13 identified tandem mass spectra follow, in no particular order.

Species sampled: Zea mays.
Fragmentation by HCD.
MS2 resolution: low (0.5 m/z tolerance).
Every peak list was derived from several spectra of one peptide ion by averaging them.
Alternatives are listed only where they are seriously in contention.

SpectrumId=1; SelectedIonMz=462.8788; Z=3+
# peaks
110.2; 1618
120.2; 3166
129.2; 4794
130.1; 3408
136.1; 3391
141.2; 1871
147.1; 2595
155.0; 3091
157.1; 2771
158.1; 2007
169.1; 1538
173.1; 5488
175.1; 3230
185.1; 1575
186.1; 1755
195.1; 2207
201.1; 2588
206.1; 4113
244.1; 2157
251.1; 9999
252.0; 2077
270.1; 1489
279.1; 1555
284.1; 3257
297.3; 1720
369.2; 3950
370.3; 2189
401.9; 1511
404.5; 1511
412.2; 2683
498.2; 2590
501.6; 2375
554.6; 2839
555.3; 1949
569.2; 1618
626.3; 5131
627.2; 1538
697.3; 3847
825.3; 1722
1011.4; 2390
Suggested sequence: MFPGEQAGAEGHR 0.99
Elemental formula: C58H87N19O19S; Monoisotopic mass: 1385.6146 Da
Peaks accounted for: a2+ 251.1; y6+ 626.3; y3+ 369.2; y7+ 697.3; y1+ 175.1; immonium F 120.2; y11++ 554.6; y4+ 498.2; y10+ 1011.4; y8+ 825.3; y5+ 569.2; y3++ 185.1; b2+ 279.1; y6+ isotope 627.2

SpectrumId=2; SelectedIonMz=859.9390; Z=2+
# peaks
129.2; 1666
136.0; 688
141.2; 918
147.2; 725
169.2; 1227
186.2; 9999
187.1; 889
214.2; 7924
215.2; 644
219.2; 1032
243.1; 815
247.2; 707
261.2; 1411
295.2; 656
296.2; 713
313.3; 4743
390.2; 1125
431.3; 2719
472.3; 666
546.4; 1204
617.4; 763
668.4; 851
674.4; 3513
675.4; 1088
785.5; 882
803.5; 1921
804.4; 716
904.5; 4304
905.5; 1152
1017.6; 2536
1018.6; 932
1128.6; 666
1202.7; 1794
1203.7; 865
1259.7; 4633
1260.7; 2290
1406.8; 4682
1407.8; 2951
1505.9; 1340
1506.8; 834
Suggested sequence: NVVFGGQLTEGADGLNK 0.99
Elemental formula: C74H119N21O26; Monoisotopic mass: 1717.8635 Da
Peaks accounted for: a2+ 186.2; b2+ 214.2; b3+ 313.3; y14+ 1406.8; y13+ 1259.7; y9+ 904.5; y7+ 674.4; y14+ isotope 1407.8; y4+ 431.3; y10+ 1017.6; y13+ isotope 1260.7; y8+ 803.5; y12+ 1202.7; y1-H2O+ 129.2; y2+ 261.2; y15+ 1505.9; y5+ or a6+ 546.4; y9+ isotope 905.5; y7+ isotope 675.4; y10+ isotope 1018.6; y8-H2O+ 785.5; y12+ isotope 1203.7; y15+ isotope 1506.8; y6+ 617.4; y1+ 147.2; y8+ isotope 804.4; b3-NH3+ 296.2; y11-NH3+ 1128.6; b3-H2O+ 295.2

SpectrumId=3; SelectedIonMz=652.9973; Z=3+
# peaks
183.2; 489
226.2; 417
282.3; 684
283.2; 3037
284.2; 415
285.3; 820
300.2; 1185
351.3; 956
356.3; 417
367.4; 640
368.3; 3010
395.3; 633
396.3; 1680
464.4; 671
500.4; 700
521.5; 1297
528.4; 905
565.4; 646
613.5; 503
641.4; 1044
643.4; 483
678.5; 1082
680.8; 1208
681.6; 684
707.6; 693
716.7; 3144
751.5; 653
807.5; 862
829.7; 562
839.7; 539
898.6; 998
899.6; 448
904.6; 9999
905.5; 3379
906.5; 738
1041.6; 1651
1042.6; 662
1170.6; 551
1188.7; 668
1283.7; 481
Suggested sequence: QGNILATAFHPELTSDSR 0.99
Elemental formula: C84H133N25O29; Monoisotopic mass: 1955.9701 Da
Peaks accounted for: y8+ 904.6; y8+ isotope 905.5; y13++ 716.7; b3-NH3+ or y5++ 283.2; b4-NH3+ 396.3; y9+ 1041.6; y9++ 521.5; y12++ 680.8; b3+ 300.2; y6+ 678.5; b9-H2O+ 898.6; y7+ 807.5; y13-H2O++ 707.6; b3-H2O+ 282.3; y4+ 464.4; y10+ 1188.7; y9+ isotope 1042.6; b8-H2O+ 751.5; y5+ 565.4; b4-H2O+ 395.3; y15++ 829.7; y10-H2O+ 1170.6; b16-H2O++ 839.7

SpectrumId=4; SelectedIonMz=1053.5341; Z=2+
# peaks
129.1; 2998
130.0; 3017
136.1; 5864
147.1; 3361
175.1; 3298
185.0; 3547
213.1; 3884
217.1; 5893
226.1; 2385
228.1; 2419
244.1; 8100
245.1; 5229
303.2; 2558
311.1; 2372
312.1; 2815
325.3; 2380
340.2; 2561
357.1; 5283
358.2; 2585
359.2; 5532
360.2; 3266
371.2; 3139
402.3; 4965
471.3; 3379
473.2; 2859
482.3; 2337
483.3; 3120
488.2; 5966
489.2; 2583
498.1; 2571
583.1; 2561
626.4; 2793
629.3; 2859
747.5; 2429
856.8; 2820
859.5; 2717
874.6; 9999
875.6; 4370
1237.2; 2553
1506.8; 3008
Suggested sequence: MLNEIGSMENIPDFIVGVK 0.90
Elemental formula: C93H152N22O29S2; Monoisotopic mass: 2105.0537 Da
Peaks accounted for: y8+ or y16++ 874.6; b4+ 488.2; a2+ 217.1; b3+ 359.2; y4+ 402.3; y1+ 147.1; y1-H2O+ 129.1; b8-NH3+ 859.5; b4+ isotope 489.2; y3+ 303.2; b2-NH3+ or y2-H2O+ 228.1

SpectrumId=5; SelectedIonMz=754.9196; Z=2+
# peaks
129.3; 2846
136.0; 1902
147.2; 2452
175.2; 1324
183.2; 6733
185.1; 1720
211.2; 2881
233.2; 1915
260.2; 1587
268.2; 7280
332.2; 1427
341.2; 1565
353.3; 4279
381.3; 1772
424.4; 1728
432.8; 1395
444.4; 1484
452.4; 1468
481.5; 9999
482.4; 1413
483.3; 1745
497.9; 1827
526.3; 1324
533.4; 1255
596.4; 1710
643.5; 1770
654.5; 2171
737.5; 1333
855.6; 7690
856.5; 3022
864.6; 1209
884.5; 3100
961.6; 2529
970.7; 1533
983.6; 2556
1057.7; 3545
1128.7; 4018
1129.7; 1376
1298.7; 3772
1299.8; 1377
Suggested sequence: PLGLASDPDQAAILK 0.99
Elemental formula: C67H113N17O22; Monoisotopic mass: 1507.8246 Da
Peaks accounted for: y8+ 855.6; b3+ 268.2; a2+ 183.2; a4+ 353.3; y11+ 1128.7; y13+ 1298.7; y10+ 1057.7; y8+ isotope 856.5; b2+ 211.2; y1+ 147.2; b7+ 654.5; b4+ 381.3; y6+ 643.5; a5+ 424.4; y2+ 260.2; y9+ 970.7; y4+ 444.4; b5+ 452.4; y13+ isotope 1299.8; y11+ isotope 1129.7

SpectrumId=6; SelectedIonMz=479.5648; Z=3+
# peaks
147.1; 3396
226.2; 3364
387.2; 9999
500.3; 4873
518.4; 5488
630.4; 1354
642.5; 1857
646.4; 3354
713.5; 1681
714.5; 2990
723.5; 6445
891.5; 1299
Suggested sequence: RDDLSGM[+15.9949]QLSGNK 0.90
Elemental formula: C56H97N19O23S; Monoisotopic mass: 1435.6725 Da
Peaks accounted for: b3+ 387.2; y5+ 518.4; b4+ 500.3; y1+ 147.1; y6+ 646.4; a8+ 891.5

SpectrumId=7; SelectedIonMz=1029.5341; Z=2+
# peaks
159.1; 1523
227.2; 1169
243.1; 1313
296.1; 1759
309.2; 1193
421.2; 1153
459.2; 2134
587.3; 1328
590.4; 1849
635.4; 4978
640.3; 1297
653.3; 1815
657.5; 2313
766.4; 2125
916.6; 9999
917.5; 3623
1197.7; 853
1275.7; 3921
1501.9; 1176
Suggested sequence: QPETTLLDMLPTQMQAIK 0.90
Elemental formula: C89H152N22O29S2; Monoisotopic mass: 2057.0537 Da
Peaks accounted for: y8+ 916.6; y11+ 1275.7; y8+ isotope 917.5; y4+ 459.2; b7-NH3+ 766.4; y5+ 590.4; b6-NH3+ 653.3; y13+ 1501.9

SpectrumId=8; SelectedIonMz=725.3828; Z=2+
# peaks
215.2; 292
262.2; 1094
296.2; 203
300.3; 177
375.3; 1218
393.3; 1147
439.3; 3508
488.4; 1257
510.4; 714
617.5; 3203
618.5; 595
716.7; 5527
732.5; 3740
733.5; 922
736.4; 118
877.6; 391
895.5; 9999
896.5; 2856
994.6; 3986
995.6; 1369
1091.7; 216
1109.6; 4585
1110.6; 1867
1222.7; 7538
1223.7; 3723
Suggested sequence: QVLDVYDEILSR 0.99
Elemental formula: C64H104N16O22; Monoisotopic mass: 1448.7511 Da
Peaks accounted for: y7+ 895.5; y10+ 1222.7; precursor-H2O++ 716.7; y9+ 1109.6; y8+ 994.6; y6+ 732.5; y10+ isotope 1223.7; b4-NH3+ 439.3; y5+ 617.5; y7+ isotope 896.5; y9+ isotope 1110.6; y8+ isotope 995.6; y4+ 488.4; y3+ 375.3; y2+ 262.2; y6+ isotope 733.5; y5+ isotope 618.5; y7-H2O+ 877.6; y9-H2O+ 1091.7

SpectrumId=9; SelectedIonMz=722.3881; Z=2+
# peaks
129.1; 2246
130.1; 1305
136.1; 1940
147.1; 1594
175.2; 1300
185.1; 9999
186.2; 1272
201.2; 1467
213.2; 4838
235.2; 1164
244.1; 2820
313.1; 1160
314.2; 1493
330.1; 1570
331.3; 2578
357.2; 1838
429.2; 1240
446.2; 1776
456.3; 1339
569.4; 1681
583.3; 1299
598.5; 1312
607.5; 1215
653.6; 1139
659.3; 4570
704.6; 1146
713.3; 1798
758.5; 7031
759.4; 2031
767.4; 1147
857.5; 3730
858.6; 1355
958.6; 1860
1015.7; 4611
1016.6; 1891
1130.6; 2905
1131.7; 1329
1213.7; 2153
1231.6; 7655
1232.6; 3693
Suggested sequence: LVTN[+0.9840]GTVVNVDSPK 0.99
Elemental formula: C62H106N16O23; Monoisotopic mass: 1442.7617 Da
Peaks accounted for: a2+ 185.1; y12+ 1231.6; y7+ 758.5; b2+ 213.2; y10+ 1015.7; y6+ 659.3; y8+ 857.5; y12+ isotope 1232.6; y11+ 1130.6; y2+ 244.1; y3+ 331.3; y1-H2O+ 129.1; y12-H2O+ 1213.7; y7+ isotope 759.4; y10+ isotope 1016.6; y9+ 958.6; precursor-H2O++ 713.3; y4+ 446.2; b6-H2O+ 569.4; y1+ 147.1; b3+ or y3-NH3+ 314.2; y8+ isotope 858.6; y11+ isotope 1131.7; b4+ 429.2; y12-H2O++ 607.5; y3-H2O+ 313.1; b8-H2O+ 767.4

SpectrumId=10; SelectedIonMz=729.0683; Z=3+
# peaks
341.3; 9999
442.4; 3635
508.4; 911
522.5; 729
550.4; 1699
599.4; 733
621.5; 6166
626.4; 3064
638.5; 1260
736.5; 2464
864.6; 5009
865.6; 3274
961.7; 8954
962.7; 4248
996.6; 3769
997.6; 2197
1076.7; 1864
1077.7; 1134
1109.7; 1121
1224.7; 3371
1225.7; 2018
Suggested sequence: PIYN[+0.9840]HVTGLLDPPELIAPPK 0.90
Elemental formula: C103H161N23O29; Monoisotopic mass: 2184.1831 Da
Peaks accounted for: y3+ 341.3; y9+ 961.7; y6-NH3+ 621.5; y8+ 864.6; y9+ isotope 962.7; b9+ 996.6; b8++ 442.4; b11+ 1224.7; y8+ isotope 865.6; b5+ 626.4; b9+ isotope 997.6; b11+ isotope 1225.7; y10+ 1076.7; y6+ 638.5; y10+ isotope 1077.7; b10+ 1109.7; y5-NH3+ 508.4

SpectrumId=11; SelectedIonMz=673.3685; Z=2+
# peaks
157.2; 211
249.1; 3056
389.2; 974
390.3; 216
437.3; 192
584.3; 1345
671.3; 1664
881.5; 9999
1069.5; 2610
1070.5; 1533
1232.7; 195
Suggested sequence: LYGMPLSPNVVR 0.90
Elemental formula: C61H100N16O16S; Monoisotopic mass: 1344.7224 Da
Peaks accounted for: y8+ 881.5; a2+ 249.1; y10+ 1069.5; y6+ 671.3; y10+ isotope 1070.5; y5+ 584.3; y1-H2O+ 157.2; y11+ 1232.7; a4+ 437.3

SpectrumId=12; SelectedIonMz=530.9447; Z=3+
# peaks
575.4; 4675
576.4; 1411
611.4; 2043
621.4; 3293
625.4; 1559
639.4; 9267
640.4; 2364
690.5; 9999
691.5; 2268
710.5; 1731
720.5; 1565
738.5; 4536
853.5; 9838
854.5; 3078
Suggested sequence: LHSMLGVYDDILSK 0.90
Elemental formula: C71H115N17O22S; Monoisotopic mass: 1589.8123 Da
Peaks accounted for: y6+ 690.5; y7+ 853.5; b6+ 639.4; y5+ 575.4; b7+ 738.5; b6-H2O+ 621.4; y7+ isotope 854.5; b6+ isotope 640.4; y6+ isotope 691.5; a6+ 611.4; b7-H2O+ 720.5; y5+ isotope 576.4

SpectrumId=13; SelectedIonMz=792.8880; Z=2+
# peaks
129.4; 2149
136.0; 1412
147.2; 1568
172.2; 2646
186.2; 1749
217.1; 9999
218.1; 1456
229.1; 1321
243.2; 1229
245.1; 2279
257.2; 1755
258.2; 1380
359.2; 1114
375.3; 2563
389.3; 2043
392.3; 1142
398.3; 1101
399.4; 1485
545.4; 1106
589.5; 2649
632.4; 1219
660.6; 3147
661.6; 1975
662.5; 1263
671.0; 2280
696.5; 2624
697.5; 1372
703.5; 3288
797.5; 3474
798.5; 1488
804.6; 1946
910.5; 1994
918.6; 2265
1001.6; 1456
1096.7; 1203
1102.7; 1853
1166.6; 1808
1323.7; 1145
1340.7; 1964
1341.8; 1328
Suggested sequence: MIEDGEIHASINQK 0.99
Elemental formula: C66H109N19O24S; Monoisotopic mass: 1583.7614 Da
Peaks accounted for: a2+ 217.1; y7+ 797.5; y6+ 660.6; y5+ 589.5; y12++ 671.0; b2+ 245.1; y3+ 389.3; y8+ 910.5; y12+ 1340.7; y2-H2O+ 257.2; y1+ 147.2; y7+ isotope 798.5; y7++ 399.4; y12+ isotope 1341.8; y10+ 1096.7; y12-NH3+ 1323.7